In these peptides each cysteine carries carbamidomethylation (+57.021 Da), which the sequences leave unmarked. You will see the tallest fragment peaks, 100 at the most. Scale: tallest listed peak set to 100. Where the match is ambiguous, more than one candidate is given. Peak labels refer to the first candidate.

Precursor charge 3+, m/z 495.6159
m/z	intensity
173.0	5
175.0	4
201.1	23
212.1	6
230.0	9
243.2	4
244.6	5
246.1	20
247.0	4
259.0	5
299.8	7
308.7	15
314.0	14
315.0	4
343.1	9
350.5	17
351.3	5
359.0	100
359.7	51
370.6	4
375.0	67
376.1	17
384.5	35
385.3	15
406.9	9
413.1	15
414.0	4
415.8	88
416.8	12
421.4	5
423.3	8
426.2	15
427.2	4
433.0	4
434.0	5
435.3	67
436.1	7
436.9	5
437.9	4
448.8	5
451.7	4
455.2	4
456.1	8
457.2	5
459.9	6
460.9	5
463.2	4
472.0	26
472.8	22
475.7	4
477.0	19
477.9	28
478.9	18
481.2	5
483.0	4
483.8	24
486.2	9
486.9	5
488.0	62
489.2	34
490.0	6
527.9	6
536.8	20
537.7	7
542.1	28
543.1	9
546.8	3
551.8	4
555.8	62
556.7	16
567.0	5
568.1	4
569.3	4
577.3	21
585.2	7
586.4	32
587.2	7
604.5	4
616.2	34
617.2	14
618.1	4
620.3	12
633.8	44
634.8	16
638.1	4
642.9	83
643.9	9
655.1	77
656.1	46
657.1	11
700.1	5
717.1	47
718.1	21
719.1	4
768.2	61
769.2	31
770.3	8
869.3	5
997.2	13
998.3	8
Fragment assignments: {"175.0": "y1", "246.1": "y2", "308.7": "y5(2+)", "314.0": "b3", "359.0": "y6(2+)", "375.0": "y3", "376.1": "y3 13C", "384.5": "b7(2+)", "413.1": "b4", "414.0": "b4 13C", "415.8": "y7(2+)", "426.2": "b8-18(2+)", "435.3": "b8(2+)", "472.0": "y8(2+)", "488.0": "y4", "536.8": "y9(2+)", "542.1": "b5", "543.1": "b5 13C", "555.8": "b10(2+)", "586.4": "y10(2+)", "616.2": "y5", "617.2": "y5 13C", "620.3": "b11(2+)", "642.9": "y11(2+)", "655.1": "b6", "717.1": "y6", "718.1": "y6 13C", "768.2": "b7", "769.2": "b7 13C", "869.3": "b8", "997.2": "b9", "998.3": "b9 13C"}
Sequence: AEIVELITQLEAR
Match confidence: confident
Modified residues: none; Explained intensity: 62%; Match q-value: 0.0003; Measured neutral mass: 1483.826 Da; Stretches of unproven order: A1-E2

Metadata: The proteins underwent trypsin digestion. Ions fragmented via CID. MS2 resolution: low (0.5 m/z tolerance).